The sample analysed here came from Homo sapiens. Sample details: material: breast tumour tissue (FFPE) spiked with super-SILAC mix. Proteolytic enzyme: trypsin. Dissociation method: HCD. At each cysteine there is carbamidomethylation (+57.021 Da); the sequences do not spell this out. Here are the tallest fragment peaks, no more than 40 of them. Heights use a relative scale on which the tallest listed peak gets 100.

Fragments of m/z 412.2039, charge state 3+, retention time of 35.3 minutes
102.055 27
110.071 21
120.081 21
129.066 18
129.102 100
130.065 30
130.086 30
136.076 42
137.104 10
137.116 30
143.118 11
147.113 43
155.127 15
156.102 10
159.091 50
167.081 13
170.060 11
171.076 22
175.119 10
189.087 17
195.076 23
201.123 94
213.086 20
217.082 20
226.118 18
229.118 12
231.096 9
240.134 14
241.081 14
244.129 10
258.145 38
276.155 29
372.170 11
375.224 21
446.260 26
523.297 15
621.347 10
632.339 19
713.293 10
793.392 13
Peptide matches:
  EETDKWAVEK - 99%
Modifications: none
Formula: C54H83N13O20
Calculated monoisotopic mass: 1233.5877 Da
Error: +1.7 ppm
Intensity explained: 43%
Bond coverage: 5 of 9
Organism: Homo sapiens
Neutral mass: 1233.590 Da
Annotation:
147.11,y1 +K
276.16,y2 +E
375.22,y3 +V
446.26,y4 +A
632.34,y5 +W
129.10,y1-H2O
130.09,y1-NH3
258.15,y2-H2O
241.08,b2-H2O
102.06,a1
231.10,a2
159.09,W immonium